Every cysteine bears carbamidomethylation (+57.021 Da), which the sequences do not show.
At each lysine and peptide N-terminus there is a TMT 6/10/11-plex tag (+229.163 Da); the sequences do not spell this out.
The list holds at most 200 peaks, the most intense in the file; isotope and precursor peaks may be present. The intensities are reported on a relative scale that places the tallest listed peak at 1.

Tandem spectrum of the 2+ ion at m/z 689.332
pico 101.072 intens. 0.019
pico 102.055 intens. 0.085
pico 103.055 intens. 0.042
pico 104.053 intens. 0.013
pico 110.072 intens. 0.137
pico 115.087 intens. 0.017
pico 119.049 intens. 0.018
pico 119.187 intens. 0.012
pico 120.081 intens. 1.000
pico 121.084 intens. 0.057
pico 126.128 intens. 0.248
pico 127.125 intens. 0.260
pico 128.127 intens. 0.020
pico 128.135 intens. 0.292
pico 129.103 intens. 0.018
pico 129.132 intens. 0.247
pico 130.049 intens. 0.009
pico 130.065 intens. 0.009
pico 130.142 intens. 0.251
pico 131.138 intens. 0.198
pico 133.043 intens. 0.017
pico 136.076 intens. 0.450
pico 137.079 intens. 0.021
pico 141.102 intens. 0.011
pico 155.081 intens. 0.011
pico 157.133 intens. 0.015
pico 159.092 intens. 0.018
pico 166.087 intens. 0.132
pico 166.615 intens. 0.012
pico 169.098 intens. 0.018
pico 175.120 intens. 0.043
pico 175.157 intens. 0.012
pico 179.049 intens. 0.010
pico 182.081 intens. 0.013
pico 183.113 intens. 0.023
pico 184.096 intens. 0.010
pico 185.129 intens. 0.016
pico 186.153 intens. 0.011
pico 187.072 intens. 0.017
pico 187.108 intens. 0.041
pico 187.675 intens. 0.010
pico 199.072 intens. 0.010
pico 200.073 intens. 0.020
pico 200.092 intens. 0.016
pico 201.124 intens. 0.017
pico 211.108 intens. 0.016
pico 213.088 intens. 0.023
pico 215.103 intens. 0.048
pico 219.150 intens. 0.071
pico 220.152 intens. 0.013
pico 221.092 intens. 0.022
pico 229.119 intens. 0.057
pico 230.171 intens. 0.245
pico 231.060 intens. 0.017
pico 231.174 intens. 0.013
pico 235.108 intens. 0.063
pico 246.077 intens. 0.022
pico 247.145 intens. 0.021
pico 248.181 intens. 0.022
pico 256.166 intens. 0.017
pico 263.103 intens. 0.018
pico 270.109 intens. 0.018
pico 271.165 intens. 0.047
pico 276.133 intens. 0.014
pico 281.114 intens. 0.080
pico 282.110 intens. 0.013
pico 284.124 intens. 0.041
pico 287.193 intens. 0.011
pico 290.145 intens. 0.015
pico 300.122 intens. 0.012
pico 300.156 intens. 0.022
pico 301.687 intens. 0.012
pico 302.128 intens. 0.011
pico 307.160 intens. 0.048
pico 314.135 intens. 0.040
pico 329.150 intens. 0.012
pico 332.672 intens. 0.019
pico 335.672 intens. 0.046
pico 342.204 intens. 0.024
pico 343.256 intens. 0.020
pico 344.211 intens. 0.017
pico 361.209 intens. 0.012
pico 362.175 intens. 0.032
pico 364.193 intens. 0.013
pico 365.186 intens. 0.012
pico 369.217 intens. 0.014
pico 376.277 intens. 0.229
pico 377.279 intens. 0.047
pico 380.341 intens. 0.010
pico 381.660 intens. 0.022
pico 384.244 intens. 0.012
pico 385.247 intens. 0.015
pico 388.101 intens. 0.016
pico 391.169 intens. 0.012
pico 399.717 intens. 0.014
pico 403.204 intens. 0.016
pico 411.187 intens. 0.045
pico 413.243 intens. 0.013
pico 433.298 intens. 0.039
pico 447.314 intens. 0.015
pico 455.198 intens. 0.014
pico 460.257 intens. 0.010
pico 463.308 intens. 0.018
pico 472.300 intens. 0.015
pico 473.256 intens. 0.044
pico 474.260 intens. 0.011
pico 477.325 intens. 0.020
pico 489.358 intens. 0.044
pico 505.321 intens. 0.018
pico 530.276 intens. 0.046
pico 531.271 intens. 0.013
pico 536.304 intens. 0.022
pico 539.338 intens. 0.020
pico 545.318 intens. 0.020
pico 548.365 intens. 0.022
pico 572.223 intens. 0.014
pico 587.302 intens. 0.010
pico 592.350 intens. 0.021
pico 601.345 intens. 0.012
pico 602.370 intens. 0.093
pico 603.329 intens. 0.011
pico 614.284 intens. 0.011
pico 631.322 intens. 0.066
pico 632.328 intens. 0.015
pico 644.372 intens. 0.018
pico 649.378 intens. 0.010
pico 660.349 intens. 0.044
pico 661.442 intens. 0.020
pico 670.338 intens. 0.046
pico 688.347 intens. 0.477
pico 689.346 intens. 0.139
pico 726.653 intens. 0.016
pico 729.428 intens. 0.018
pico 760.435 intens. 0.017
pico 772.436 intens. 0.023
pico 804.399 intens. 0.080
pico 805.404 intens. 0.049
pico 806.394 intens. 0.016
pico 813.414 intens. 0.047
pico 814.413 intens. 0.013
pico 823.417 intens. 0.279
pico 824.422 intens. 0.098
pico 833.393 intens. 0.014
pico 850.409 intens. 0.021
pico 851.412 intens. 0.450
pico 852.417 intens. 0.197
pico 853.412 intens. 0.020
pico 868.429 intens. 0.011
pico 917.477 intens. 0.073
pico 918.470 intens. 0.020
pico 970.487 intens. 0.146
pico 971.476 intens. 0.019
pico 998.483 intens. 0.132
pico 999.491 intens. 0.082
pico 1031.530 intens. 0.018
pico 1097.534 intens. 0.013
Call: GGEGTGYFVDF
ID confidence: 99%
Mods: only the fixed ones
Molecular formula: C61[13C]4H89N12[15N]O20
Monoisotopic mass: 1376.6451 Da
Matched intensity: 62%
Bond coverage: 9 of 10
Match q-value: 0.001
From protein: Histidine-rich glycoprotein (HRG, P04196)
Neutral mass: 1376.649 Da
Fragment ions: immonium F (120.08); immonium Y (136.08); b7 (851.41); reporter ion (128.14); a7 (823.42); reporter ion (127.13); reporter ion (130.14); reporter ion (126.13); reporter ion (129.13); intact tag (230.17); reporter ion (131.14); b7 isotope (852.42); a8 (970.49); b8 (998.48); y1 (166.09); a7 isotope (824.42); immonium E (102.06); b8 isotope (999.49); y2 (281.11); FV-CO internal (219.15); b5 (631.32); immonium F isotope (121.08); VD internal (215.10); b6-H2O (670.34); b4 (530.28); b3 (473.26); VD-CO internal (187.11); y3-H2O (362.18); GY internal (221.09); immonium Y isotope (137.08); FV internal (247.15); reporter ion (128.13); y2-H2O (263.10); GE internal (187.07); b2 (344.21); b5 isotope (632.33); b7-H2O (833.39); FV-CO internal isotope (220.15); intact tag isotope (231.17); b9 (1097.53); b1 (287.19); a5 (603.33); b3 isotope (474.26)

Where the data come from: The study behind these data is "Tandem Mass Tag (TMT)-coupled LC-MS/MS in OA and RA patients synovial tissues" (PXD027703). Species: Homo sapiens. Recorded for this sample: run type: fraction series; material: synovial tissue; mixed groups: rheumatoid arthritis pools and osteoarthritis pools; extract: high pH reversed-phase peptide fraction. Peptides were generated by digestion with trypsin. The mass spectrometer used was Q Exactive, with HCD as the fragmentation method.